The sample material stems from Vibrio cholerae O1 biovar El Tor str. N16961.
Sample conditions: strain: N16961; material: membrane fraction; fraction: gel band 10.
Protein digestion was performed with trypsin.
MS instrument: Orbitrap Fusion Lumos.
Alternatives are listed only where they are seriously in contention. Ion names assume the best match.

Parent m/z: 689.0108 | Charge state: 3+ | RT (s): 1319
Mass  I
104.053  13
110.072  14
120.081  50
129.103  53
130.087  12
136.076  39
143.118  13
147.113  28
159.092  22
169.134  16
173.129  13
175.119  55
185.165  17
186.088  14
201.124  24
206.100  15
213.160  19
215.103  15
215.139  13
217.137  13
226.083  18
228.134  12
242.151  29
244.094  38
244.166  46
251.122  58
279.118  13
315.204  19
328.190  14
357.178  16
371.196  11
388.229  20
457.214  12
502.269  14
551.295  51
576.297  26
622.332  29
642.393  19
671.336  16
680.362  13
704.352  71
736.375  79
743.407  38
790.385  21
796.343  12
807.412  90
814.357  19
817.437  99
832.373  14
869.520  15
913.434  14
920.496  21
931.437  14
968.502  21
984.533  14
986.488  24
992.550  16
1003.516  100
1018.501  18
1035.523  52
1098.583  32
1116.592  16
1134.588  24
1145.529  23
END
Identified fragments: 136.08 immonium Y | 175.12 y1 | 242.15 b2 | 328.19 int. VDI | 371.20 b3 | 388.23 y4 | 551.30 y5 | 622.33 y6 | 736.38 y7 | 790.39 y8-NH3 | 807.41 y8 | 814.36 b8-H2O | 832.37 b8 | 913.43 b9-H2O | 920.50 y9 | 931.44 b9 | 1018.50 y10-NH3 | 1035.52 y10 | 1116.59 y11-H2O | 1134.59 y11 | 1145.53 b11
Likeliest peptide: LQEETGSSVVDIANAYAAAR, 0.99
Formula: C87H141N25O33
Theoretical neutral mass: 2064.0124 Da
Matched intensity: 37%
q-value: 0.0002